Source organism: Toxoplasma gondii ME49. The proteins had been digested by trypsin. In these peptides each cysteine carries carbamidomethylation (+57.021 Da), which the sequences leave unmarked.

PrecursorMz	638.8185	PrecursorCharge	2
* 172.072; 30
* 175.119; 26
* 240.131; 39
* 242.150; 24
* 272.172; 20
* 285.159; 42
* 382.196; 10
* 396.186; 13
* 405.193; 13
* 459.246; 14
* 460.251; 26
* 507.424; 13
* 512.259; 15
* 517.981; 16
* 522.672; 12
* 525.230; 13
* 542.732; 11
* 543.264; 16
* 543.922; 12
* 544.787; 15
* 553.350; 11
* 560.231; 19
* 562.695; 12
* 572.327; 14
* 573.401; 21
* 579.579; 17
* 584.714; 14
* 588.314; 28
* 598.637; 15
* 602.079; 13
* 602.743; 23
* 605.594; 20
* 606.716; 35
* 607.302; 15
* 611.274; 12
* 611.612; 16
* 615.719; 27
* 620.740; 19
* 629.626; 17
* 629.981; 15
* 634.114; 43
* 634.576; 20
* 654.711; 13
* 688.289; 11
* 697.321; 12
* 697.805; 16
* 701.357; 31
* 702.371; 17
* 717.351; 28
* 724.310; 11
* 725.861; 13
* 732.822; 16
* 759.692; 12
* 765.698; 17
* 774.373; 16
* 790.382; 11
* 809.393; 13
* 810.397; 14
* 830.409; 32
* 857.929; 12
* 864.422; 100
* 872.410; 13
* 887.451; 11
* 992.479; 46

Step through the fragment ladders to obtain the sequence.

The neutral mass is 1275.622 Da for the 2+ precursor at m/z 638.8185.

y ions read from the C-terminal end; the starting point is water plus a proton (19.018):
y1 175.119: +156.101 = R
y2 272.172: +97.053 = P
y4 460.251: +188.079 = a gap that may be G + M, or S + T (this step gives no order)
y5 588.314: +128.063 = Q
y6 717.351: +129.037 = E
y7 864.422: +147.071 = F
y8 992.479: +128.057 = Q
Remainder from the last y ion to MH+: 284.15 = a gap that may be Q + R (this step gives no order)

Beginning at a proton (1.007), read the b ions from the N-terminus:
b2 172.072: +171.065 = a gap that may be G + N (this step gives no order)
b3 285.159: +113.087 = L/I

Sequence with mass gaps: <gap 171.065>LQFEQ<gap 188.079>PR. L = Leu or Ile.

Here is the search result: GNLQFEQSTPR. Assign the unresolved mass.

171.065: GN, 171.064 by calculation
188.079: ST, 188.080 by calculation
The peptide's calculated mass is 1275.621 Da.

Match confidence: 0.99
Annotated peaks: 172.072 is b2, 175.119 is y1, 272.172 is y2, 285.159 is b3, 396.186 is b4-NH3, 460.251 is y4, 588.314 is y5, 717.351 is y6, 864.422 is y7, 992.479 is y8